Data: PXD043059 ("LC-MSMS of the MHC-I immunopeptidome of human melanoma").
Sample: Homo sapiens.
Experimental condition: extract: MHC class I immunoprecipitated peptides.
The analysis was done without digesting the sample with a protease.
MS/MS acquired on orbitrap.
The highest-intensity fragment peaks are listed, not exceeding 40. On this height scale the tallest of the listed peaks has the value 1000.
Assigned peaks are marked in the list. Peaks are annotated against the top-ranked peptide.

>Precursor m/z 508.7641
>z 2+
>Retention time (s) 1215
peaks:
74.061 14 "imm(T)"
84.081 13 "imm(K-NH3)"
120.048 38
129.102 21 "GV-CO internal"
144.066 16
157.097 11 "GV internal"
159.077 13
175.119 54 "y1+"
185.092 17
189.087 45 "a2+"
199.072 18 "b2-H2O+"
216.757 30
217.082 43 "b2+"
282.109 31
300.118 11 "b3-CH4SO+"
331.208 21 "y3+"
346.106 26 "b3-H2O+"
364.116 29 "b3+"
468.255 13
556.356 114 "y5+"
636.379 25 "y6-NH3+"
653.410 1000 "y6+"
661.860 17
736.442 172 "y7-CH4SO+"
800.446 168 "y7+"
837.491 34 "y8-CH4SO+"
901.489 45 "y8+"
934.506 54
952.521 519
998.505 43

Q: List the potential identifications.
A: DTM[+15.9949]PPKGVR (very strong)

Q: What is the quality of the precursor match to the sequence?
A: From the calculated m/z, 508.7633, an error of +1.6 ppm follows.

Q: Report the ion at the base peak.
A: m/z 653.410 = y6+; the last 6 residues (PPKGVR), charge 1+.

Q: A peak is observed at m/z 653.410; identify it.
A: For m/z 653.410, the assignment is y6+: the last 6 residues (PPKGVR), charge 1+.

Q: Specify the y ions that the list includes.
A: y1, y3, y5, y6, y7 and y8.